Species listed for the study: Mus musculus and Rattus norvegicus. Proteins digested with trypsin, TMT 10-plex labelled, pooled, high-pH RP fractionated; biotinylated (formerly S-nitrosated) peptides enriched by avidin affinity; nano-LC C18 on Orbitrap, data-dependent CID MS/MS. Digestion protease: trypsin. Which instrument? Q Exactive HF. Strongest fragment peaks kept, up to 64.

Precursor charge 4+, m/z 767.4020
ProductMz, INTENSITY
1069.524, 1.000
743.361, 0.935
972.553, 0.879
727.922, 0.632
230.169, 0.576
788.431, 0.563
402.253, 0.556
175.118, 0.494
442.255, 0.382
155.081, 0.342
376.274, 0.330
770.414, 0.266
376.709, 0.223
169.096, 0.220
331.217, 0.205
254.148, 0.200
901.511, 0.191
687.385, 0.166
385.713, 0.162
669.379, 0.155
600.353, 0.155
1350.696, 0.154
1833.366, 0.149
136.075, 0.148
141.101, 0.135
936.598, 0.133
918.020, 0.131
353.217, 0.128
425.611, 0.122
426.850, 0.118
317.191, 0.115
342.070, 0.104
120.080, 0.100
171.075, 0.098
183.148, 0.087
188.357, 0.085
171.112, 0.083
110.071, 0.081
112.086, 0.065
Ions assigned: y10 = 1069.524 | y7 = 743.361 | b8 = 972.553 | tag ion = 230.169 | b6 = 788.431 | b2 = 402.253 | y1 = 175.118 | internal PG = 155.081 | b6-H2O = 770.414 | internal AP = 169.096 | b1 = 331.217 | internal PGV = 254.148 | b7 = 901.511 | b5 = 687.385 | b5-H2O = 669.379 | b4 = 600.353 | y13 = 1350.696 | internal AP-CO = 141.101 | internal PGVV = 353.217 | y3 = 317.191 | immonium R-NH3 = 112.086
Peptide call: [+229.1629]-TAPTSTIAPGVVM[+15.9949]ASSPALPTQPAEEAAR 90%
Calculated monoisotopic mass: 3065.5906 Da; Precursor mass error: -3.8 ppm; Intensity explained: 70%; Bonds covered: 12 of 28; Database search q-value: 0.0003; Neutral mass: 3065.579 Da; Residues whose order the peaks leave open: P3-T4, P9-S16, P17-L19, P20-Q22, P23-E26